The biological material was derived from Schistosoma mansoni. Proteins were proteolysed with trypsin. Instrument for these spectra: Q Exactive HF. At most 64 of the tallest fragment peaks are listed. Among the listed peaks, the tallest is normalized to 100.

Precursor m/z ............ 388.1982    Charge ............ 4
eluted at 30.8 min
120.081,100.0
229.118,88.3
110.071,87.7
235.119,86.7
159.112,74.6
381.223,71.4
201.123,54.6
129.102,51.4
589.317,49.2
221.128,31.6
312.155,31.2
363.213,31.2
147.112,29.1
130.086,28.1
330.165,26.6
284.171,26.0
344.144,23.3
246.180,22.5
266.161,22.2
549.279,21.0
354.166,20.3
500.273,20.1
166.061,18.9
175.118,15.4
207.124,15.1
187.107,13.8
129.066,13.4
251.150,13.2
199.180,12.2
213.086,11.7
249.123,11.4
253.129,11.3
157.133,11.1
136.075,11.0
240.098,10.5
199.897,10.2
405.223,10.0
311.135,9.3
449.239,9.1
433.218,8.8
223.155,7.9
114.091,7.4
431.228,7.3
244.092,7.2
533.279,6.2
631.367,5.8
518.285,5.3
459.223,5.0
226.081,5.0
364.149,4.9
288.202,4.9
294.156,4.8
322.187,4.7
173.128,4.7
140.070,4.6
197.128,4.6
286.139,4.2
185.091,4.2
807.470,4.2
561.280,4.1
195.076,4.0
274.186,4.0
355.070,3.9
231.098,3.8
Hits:
  VETFDQQALHPHK (99%)
PTMs: none
Chemical formula: C69H104N20O21
Theoretical neutral mass: 1548.7685 Da
Backbone bonds with an ion: 7 of 12
Stretches of unproven order: V1-E2, F4-A8
Ion assignments:
120.081 → imm F
229.118 → b2
110.071 → imm H
235.119 → internal HP
381.223 → y3
201.123 → a2
129.102 → y1-H2O
221.128 → internal TF-CO
312.155 → b3-H2O
363.213 → y3-H2O
147.112 → y1
130.086 → y1-NH3
330.165 → b3
284.171 → y2
266.161 → y2-H2O
500.273 → y4-H2O
207.124 → internal HP-CO
251.150 → internal LH
213.086 → internal ET-H2O
249.123 → internal TF
223.155 → internal LH-CO
244.092 → internal DQ
631.367 → y5
518.285 → y4
459.223 → b4-H2O
364.149 → internal TFD
322.187 → internal ALH
231.098 → internal ET